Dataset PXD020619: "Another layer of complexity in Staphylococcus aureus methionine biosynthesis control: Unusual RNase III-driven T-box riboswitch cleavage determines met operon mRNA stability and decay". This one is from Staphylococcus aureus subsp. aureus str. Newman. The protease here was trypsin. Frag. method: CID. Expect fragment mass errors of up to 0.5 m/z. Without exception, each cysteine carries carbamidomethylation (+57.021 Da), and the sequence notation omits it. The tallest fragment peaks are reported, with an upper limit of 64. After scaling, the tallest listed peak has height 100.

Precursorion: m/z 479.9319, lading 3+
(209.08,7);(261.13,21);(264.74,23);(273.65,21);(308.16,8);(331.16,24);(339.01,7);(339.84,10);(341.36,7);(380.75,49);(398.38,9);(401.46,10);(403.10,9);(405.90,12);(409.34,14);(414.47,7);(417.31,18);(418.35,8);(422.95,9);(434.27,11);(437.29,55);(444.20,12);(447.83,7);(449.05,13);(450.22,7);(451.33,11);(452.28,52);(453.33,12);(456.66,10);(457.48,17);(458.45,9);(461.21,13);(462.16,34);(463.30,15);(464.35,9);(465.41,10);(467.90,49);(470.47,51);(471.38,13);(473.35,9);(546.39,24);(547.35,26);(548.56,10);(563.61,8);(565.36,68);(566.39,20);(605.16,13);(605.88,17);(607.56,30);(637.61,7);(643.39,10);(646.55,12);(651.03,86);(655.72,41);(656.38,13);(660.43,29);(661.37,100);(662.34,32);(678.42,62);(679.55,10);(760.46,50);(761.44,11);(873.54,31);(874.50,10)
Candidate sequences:
1. HSNLILVDENRK	0.99
PTMs: none
Molecular formula: C61H104N20O20
Theoretical neutral mass: 1436.7736 Da
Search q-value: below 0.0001
From protein: Rqc2 homolog RqcH (rqcH, A0A0H3K7Q0)
Residues: 125-136
Precursor neutral mass: 1436.774 Da
Labelled peaks: 209.08 y3²⁺; 273.65 y4²⁺; 339.84 b6²⁺; 380.75 y6²⁺; 417.31 y3; 437.29 y7²⁺; 452.28 b4; 453.33 b4 isotope; 546.39 y4; 547.35 b5-H2O; 565.36 b5; 566.39 b5 isotope; 607.56 y10²⁺; 637.61 b11-H2O²⁺; 643.39 y5-H2O; 646.55 b11²⁺; 651.03 y11²⁺; 660.43 b6-H2O; 661.37 y5; 662.34 y5 isotope; 678.42 b6; 679.55 b6 isotope; 760.46 y6; 761.44 y6 isotope; 873.54 y7; 874.50 y7 isotope